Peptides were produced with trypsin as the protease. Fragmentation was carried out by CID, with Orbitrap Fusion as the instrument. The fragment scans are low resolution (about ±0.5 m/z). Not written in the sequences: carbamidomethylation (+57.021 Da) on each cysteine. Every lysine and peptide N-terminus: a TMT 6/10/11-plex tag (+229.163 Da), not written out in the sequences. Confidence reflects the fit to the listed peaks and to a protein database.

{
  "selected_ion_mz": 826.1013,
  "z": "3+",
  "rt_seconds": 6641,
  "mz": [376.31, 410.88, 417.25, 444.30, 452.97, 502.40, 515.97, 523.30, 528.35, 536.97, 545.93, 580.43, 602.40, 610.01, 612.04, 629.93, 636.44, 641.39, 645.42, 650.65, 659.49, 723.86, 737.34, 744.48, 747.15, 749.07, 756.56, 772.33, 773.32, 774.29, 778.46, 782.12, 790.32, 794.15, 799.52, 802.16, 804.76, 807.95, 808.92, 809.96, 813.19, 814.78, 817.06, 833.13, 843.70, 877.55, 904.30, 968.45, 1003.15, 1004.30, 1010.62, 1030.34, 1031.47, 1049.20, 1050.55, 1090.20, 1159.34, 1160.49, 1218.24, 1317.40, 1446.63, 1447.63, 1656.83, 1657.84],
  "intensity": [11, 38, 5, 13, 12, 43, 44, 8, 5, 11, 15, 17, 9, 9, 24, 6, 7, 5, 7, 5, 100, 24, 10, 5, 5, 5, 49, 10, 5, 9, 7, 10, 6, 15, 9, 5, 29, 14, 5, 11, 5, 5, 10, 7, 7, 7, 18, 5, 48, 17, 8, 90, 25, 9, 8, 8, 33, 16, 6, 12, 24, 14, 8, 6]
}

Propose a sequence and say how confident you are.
{"QGCEEAVSQVEPLPSLM[Oxidation]K": 0.99}

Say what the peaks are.
y1 +K 376.31 | y2 +M[Oxidation] 523.30 | y3 +L 636.44 | y5^2+ +PS 410.88 | y7 +PL 1030.34 | y7^2+ 515.97 | y8 +E 1159.34 | y8^2+ 580.43 | y9^2+ +V 629.93 | y11^2+ +SQ 737.34 | b5 833.13 | b6 +A 904.30 | b7 +V 1003.15 | b7^2+ 502.40 | b8 +S 1090.20 | b9 +Q 1218.24 | b9^2+ 610.01 | b10 +V 1317.40 | b10^2+ 659.49 | b11 +E 1446.63 | b11^2+ 723.86 | b12^2+ +P 772.33 | b13 +L 1656.83 | y5-H2O 802.16 | y13-H2O^2+ 813.19 | b16-H2O^2+ 968.45 | b7 iso1 1004.30 | y8 iso1 1160.49 | b11 iso1 1447.63 | b13 iso1 1657.84

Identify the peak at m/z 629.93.
The ion y9^2+ gives the peak at m/z 629.93; it corresponds to the last 9 residues (VEPLPSLMK), charge 2+.

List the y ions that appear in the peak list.
y1, y2, y3, y5, y7, y8, y9 and y11.

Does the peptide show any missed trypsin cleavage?
There are none.